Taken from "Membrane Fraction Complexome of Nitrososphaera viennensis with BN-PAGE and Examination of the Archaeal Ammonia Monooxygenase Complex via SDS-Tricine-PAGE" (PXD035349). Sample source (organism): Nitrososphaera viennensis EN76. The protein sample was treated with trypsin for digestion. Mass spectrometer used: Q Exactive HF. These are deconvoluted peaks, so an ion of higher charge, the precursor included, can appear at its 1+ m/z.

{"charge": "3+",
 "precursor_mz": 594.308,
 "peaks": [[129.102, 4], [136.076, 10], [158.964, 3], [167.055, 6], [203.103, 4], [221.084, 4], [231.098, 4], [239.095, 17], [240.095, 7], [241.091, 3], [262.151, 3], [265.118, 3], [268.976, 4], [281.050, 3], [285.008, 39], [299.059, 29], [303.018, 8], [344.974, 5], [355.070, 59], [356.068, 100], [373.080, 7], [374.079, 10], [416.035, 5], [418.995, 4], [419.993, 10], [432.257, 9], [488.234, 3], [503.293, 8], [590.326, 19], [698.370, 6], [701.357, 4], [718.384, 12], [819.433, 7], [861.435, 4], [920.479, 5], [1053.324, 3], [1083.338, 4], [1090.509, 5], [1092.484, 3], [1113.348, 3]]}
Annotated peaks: 136.076: Y immonium; 203.103: a2; 231.098: b2; 262.151: y2; 432.257: y4; 488.234: b4; 503.293: y5; 590.326: y6; 698.370: b6; 701.357: y7-NH3; 718.384: y7; 819.433: y8; 861.435: b7; 920.479: y9
Possible peptides:
1. TEKEPLYTTQSAGISR	99%
Formula: C76H125N21O28
Monoisotopic mass: 1779.9003 Da
Intensity explained: 22%
Backbone bonds with an ion: 10 of 15
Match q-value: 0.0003
Protein match: Putative transcriptional regulator, AsnC family (NVIE_029960, A0A060HP53)
Location: 142-157
Observed mass: 1779.902 Da
Residues the ladder does not order: T1-E2, K3-E4, P5-L6, G13-I14, S15-R16